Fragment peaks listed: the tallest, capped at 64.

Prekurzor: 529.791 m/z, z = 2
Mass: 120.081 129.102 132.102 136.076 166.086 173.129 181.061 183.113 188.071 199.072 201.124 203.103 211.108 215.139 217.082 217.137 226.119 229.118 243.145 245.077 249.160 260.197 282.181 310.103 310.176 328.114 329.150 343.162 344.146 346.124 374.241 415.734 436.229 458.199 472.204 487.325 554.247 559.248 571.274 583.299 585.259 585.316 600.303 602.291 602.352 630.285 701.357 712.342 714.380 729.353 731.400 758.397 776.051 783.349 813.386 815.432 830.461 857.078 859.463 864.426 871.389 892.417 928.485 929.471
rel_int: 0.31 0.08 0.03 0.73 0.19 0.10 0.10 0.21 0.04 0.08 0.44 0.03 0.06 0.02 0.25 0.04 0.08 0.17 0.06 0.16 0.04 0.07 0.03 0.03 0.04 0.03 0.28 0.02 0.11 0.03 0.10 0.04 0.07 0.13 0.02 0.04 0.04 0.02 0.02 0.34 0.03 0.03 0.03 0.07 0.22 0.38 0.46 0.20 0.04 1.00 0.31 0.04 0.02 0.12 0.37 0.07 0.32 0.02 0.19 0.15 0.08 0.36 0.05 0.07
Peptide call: EVVEDINKL (confidence 99%)
PTMs: none; Chemical formula: C46H79N11O17; Calculated monoisotopic mass: 1057.5655 Da; Taxon: Homo sapiens; Precursor neutral mass: 1057.567 Da; Residues the ladder does not order: E1-V2
Ion assignments: 132.102: y1; 201.124: a2; 211.108: b2-H2O; 229.118: b2; 260.197: y2; 310.176: b3-H2O; 343.162: int. DIN; 344.146: int. VED; 374.241: y3; 415.734: y7^2+; 472.204: int. EDIN; 487.325: y4; 554.247: b5-H2O; 602.352: y5; 731.400: y6; 830.461: y7

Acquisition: organism=Homo sapiens. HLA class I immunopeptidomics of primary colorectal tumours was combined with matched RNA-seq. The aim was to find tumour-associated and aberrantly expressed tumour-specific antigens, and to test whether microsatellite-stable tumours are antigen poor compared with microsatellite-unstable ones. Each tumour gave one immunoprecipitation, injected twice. The sample: material: primary tumor tissue (large intestine); clinical group: colorectal adenocarcinoma; extract: HLA class I peptides (W6/32 immunoprecipitation). No enzymatic digestion preceded the measurement of these peptides. Instrument: Orbitrap Ascend.